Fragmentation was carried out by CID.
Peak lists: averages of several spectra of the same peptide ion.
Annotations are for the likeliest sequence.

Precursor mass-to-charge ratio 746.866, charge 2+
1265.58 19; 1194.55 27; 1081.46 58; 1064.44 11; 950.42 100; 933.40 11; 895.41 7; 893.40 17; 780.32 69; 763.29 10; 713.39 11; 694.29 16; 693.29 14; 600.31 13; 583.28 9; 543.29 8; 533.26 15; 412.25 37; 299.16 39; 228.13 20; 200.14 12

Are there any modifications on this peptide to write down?
Yes, the peptide is modified: carbamidomethylation on C9.

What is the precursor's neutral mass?
The value is 1491.717 Da, the product of (m/z − 1.00728) and 2.

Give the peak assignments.
533.26 = y5; 693.29 = y6 +C[+57.0215]; 780.32 = y7 +S; 893.40 = y8 +I; 950.42 = y9 +G; 1081.46 = y10 +M; 1194.55 = y11 +L; 1265.58 = y12 +A; 228.13 = b2 +NL; 299.16 = b3 +A; 412.25 = b4 +L; 543.29 = b5 +M; 600.31 = b6 +G; 713.39 = b7 +I; 763.29 = y7-NH3; 933.40 = y9-NH3; 1064.44 = y10-NH3; 583.28 = b6-NH3; 200.14 = a2

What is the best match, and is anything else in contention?
NLALMGISC[+57.0215]SQNGK, confident

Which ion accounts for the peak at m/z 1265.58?
m/z 1265.58 is labelled y12, which refers to the last 12 residues (ALMGISCSQNGK), charge 1+.

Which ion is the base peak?
The m/z 950.42 peak is y9, meaning the last 9 residues (GISCSQNGK), charge 1+.

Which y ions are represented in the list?
y5, y6, y7, y8, y9, y10, y11 and y12.